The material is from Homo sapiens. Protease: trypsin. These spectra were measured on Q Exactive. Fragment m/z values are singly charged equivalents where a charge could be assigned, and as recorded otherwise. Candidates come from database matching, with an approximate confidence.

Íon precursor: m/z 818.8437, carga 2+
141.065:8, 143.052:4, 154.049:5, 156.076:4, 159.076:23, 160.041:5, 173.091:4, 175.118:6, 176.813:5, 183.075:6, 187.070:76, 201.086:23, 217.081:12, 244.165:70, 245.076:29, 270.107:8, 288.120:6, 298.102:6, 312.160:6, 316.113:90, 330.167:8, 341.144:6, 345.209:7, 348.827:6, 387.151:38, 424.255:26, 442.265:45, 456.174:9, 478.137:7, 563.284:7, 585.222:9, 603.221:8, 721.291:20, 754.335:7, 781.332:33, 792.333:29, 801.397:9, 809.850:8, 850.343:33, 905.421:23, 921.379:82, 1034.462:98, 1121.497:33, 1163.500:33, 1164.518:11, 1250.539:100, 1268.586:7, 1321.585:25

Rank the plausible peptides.
ADEASELAC[+305.0682]PTPK
P(correct): 0.90

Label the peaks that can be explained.
* 244.165 = y2+
* 345.209 = y3+
* 442.265 = y4+
* 850.343 = y5+
* 921.379 = y6+
* 1034.462 = y7+
* 1163.500 = y8+
* 1250.539 = y9+
* 1321.585 = y10+
* 187.070 = b2+
* 316.113 = b3+
* 387.151 = b4+
* 603.221 = b6+
* 424.255 = y4-H2O+
* 298.102 = b3-H2O+
* 456.174 = b5-H2O+
* 585.222 = b6-H2O+
* 159.076 = a2+
* 288.120 = a3+
* 173.091 = internal EA-CO
* 183.075 = internal EA-H2O
* 201.086 = internal EA
* 217.081 = internal SE
* 245.076 = internal DE
* 330.167 = internal SEL

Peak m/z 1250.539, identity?
Peak at m/z 1250.539, assigned y9+: the last 9 residues (SELACPTPK), charge 1+.

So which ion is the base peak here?
Peak at m/z 1250.539, assigned y9+: the last 9 residues (SELACPTPK), charge 1+.

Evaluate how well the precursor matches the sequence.
The m/z should be 818.8451 in theory, so the error is -1.7 ppm.

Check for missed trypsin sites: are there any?
Zero.